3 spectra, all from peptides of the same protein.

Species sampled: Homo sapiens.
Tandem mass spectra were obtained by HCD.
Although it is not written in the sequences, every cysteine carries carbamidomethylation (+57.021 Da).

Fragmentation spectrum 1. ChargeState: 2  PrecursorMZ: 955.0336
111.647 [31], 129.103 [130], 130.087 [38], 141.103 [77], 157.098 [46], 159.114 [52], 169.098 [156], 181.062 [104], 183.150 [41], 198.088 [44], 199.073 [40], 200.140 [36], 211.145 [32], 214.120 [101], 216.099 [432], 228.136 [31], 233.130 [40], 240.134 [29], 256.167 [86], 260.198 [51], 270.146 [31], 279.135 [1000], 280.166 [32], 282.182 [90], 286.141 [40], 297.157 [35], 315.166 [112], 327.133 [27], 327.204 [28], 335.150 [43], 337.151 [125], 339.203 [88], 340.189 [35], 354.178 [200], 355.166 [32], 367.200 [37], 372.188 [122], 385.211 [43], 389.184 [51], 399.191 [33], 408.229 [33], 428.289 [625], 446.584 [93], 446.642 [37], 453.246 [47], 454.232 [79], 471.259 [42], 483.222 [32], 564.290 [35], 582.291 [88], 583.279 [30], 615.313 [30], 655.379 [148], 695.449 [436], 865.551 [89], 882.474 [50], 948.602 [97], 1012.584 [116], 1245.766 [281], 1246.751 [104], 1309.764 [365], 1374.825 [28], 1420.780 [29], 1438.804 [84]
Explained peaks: 260.20 y2 +IK, 428.29 y4 +PA, 695.45 y7 +GPI, 865.55 y9 +GI, 1012.58 y10 +M[+15.9949], 1309.76 y13 +PSI, 655.38 y13^2, 1438.80 y14 +E, 216.10 b2 +SQ, 315.17 b3 +V, 372.19 b4 +G, 471.26 b5 +V, 129.10 y1-H2O, 130.09 y1-NH3, 1245.77 y13-CH4SO, 1420.78 y14-H2O, 198.09 b2-H2O, 199.07 b2-NH3, 297.16 b3-H2O, 354.18 b4-H2O, 355.17 b4-NH3, 453.25 b5-H2O, 454.23 b5-NH3, 582.29 b6-H2O, 583.28 b6-NH3, 141.10 internal-PA-CO, 157.10 internal-VG, 169.10 internal-PA, 183.15 internal-PI-CO, 200.14 internal-QV-CO, 211.15 internal-PI, 228.14 internal-QV, 256.17 internal-VGV, 282.18 internal-IPA, 286.14 internal-GVE, 385.21 internal-VGVE
Peptide: SQVGVEPSIM[+15.9949]GIGPIPAIK
Assignment confidence: firm

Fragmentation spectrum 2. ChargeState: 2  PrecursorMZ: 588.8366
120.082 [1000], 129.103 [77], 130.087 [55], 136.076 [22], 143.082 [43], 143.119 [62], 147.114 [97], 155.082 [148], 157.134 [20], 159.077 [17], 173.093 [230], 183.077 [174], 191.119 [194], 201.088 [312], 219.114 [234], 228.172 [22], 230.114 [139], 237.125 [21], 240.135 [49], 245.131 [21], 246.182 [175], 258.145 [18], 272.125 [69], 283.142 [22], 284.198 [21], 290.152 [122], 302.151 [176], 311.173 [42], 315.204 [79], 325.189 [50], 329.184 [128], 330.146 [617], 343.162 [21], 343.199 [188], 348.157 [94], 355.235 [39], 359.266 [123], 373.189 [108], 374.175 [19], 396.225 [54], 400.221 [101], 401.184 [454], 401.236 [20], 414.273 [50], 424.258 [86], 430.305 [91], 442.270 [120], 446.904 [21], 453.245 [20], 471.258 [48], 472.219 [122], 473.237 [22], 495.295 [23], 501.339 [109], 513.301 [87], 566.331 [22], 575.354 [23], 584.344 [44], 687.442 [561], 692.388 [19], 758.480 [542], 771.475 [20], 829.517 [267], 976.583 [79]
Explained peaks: 147.11 y1 +K, 246.18 y2 +V, 359.27 y3 +I, 430.31 y4 +A, 501.34 y5 +A, 687.44 y7 +VS, 758.48 y8 +A, 829.52 y9 +A, 976.58 y10 +F, 201.09 b2 +EA, 348.16 b3 +F, 129.10 y1-H2O, 130.09 y1-NH3, 228.17 y2-H2O, 183.08 b2-H2O, 330.15 b3-H2O, 401.18 b4-H2O, 472.22 b5-H2O, 173.09 a2, 143.08 internal-AA, 159.08 internal-SA, 191.12 internal-AF-CO, 219.11 internal-AF, 230.11 internal-SAA, 240.14 internal-AVS-H2O, 258.15 internal-AVS, 284.20 internal-AIV, 290.15 internal-AFA, 329.18 internal-AAVS, 343.20 internal-SAAI, 355.24 internal-AAIV, 120.08 Imm-F
Peptide: EAFAAVSAAIVK
Assignment confidence: firm

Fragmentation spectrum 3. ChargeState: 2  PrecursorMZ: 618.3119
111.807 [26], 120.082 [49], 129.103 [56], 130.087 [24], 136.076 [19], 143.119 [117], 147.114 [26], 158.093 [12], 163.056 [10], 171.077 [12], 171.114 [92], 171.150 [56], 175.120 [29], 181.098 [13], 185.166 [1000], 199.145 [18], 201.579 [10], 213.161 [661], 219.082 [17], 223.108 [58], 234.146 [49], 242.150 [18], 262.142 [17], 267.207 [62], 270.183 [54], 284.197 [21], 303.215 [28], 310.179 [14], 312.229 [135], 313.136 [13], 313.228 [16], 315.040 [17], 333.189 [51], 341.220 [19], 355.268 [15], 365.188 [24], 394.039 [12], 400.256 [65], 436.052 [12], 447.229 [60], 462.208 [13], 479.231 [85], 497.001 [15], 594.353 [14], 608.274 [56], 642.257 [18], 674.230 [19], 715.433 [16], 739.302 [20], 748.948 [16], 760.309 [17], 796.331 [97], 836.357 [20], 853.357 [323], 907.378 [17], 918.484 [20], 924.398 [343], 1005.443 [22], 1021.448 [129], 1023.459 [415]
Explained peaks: 147.11 y1 +K, 234.15 y2 +S, 365.19 y3 +M, 479.23 y4 +N, 608.27 y5 +E, 796.33 y7 +GM, 853.36 y8 +G, 924.40 y9 +A, 1023.46 y10 +V, 213.16 b2 +IV, 312.23 b3 +V, 129.10 y1-H2O, 130.09 y1-NH3, 462.21 y4-NH3, 907.38 y9-NH3, 1005.44 y10-H2O, 185.17 a2, 143.12 internal-VA-CO, 171.11 internal-VA, 171.15 internal-VV-CO, 199.15 internal-VV, 219.08 internal-MS, 270.18 internal-VVA
Peptide: IVVAGGMENMSK
Assignment confidence: firm

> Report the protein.
Acetyl-CoA acetyltransferase, cytosolic (ACAT2, Q9BWD1).

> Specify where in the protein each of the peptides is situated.
IVVAGGMENMSK (113-124), SQVGVEPSIMGIGPIPAIK (284-302), EAFAAVSAAIVK (322-333).

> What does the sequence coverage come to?
The coverage comes to 43 of 397 residues, or 11%.